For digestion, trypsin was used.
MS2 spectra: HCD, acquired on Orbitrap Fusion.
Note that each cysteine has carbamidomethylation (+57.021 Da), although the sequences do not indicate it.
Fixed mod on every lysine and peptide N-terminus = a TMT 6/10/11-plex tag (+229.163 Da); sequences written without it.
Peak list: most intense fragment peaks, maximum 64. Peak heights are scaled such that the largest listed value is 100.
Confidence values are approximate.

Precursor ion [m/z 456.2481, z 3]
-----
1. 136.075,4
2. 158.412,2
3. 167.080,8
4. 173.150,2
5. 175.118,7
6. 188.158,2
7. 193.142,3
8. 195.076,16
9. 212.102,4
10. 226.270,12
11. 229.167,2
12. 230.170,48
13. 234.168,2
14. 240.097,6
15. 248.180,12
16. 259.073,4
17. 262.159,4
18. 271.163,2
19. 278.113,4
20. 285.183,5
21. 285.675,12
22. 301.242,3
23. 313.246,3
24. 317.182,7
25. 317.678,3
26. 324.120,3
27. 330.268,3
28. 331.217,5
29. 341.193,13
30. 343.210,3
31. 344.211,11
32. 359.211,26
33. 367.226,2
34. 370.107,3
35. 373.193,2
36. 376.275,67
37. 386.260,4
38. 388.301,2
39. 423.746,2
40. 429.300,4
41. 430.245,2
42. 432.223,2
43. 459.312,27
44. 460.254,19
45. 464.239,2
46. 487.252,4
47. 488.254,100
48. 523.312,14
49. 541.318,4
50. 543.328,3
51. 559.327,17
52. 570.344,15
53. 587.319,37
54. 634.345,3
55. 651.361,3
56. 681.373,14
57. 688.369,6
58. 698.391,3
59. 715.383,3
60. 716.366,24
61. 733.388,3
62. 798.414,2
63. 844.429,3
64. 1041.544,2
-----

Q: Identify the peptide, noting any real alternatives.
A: {"EEVEQM[+15.9949]K": "firm"}

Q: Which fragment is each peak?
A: b2 = 488.25 | y1 = 376.28 | intact tag = 230.17 | b3 = 587.32 | y2-CH4SO = 459.31 | b1 = 359.21 | b4 = 716.37 | a2 = 460.25 | a3 = 559.33 | y2 = 523.31 | a4 = 688.37 | a1 = 331.22 | y2^2 = 262.16 | y3-NH3^2 = 317.68 | b5 = 844.43 | y3 = 651.36 | y3-NH3 = 634.35

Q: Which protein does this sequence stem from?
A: Hsp70-binding protein 1 (HSPBP1, Q9NZL4), residues 88 to 94.

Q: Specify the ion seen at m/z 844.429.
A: The signal at m/z 844.429 is annotated b5: the first 5 residues (EEVEQ), charge 1+.